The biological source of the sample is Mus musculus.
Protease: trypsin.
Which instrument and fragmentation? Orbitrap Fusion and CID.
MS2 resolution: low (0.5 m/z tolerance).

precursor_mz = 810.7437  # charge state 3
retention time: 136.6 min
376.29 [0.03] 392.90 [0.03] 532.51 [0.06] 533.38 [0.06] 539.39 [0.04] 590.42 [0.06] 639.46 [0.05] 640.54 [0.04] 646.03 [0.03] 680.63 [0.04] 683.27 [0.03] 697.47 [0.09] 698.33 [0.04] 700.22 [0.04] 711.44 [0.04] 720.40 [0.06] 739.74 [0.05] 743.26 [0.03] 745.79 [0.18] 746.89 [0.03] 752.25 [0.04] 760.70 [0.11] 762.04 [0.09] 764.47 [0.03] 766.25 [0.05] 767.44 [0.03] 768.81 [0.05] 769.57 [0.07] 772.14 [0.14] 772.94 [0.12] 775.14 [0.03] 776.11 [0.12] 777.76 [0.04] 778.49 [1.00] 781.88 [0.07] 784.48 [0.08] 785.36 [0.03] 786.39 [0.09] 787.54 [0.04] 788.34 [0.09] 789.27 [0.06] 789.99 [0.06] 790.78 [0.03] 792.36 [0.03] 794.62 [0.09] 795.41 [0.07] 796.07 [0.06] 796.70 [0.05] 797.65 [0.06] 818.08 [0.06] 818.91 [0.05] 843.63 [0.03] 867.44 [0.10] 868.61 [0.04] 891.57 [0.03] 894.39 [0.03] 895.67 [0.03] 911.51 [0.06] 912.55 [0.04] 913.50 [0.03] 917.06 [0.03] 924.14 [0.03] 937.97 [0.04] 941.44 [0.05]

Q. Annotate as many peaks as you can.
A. 376.29 is y1 | 539.39 is y2 | 697.47 is y4 | 911.51 is y6 | 760.70 is b8++ | 867.44 is b10++ | 784.48 is b3-H3PO4 | 711.44 is b8-H3PO4++ | 778.49 is precursor-H3PO4+++ | 698.33 is y4 isotope | 785.36 is b3-H3PO4 isotope | 912.55 is y6 isotope

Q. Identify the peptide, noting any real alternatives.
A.
1. [TMT6plex]-K[TMT6plex]S[Phospho]QS[Phospho]IDEIDVGTYK[TMT6plex] (99%)

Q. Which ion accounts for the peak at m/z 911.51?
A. m/z 911.51 represents y6, namely the last 6 residues (DVGTYK), charge 1+.